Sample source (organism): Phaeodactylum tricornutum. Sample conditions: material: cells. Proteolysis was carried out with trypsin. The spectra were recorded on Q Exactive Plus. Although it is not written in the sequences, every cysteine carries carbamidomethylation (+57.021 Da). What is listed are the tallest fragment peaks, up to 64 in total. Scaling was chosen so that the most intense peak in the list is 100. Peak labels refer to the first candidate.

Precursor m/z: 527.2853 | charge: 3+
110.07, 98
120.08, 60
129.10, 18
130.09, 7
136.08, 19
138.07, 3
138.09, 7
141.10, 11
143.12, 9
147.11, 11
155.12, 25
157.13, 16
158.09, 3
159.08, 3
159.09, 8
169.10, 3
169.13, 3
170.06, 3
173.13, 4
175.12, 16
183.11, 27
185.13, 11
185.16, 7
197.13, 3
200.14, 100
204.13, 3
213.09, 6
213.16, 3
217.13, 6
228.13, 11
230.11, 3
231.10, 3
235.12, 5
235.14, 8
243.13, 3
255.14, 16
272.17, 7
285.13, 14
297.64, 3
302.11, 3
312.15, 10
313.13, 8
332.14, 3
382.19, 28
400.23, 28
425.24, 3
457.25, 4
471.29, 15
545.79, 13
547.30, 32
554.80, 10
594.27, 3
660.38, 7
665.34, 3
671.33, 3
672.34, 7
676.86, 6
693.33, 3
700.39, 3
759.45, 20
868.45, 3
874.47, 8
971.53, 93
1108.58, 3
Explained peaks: 110.07 immonium H; 120.08 immonium F; 141.10 internal AP-CO; 158.09 y1-NH3; 169.10 internal AP; 175.12 y1; 185.16 internal VI-CO; 200.14 a2; 213.09 internal PD; 213.16 internal VI; 228.13 b2; 235.12 internal HP; 255.14 y2-NH3; 272.17 y2; 285.13 internal FH; 312.15 internal PDV; 382.19 internal PFH; 400.23 y4; 425.24 internal PDVI; 545.79 y10-H2O(2+); 547.30 y5; 554.80 y10(2+); 594.27 internal PFHPD; 660.38 y6; 676.86 y12(2+); 693.33 internal PFHPDV; 759.45 y7; 874.47 y8; 971.53 y9; 1108.58 y10
Proposed sequence: NLPFHPDVIFGAPR - 0.99
Modifications: none; Calculated monoisotopic mass: 1578.8307 Da; Matched intensity: 71%; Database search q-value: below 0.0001; From protein: Uncharacterized protein (PTTT1_LOCUS22019, A0A8J9T2V9); Neutral mass: 1578.834 Da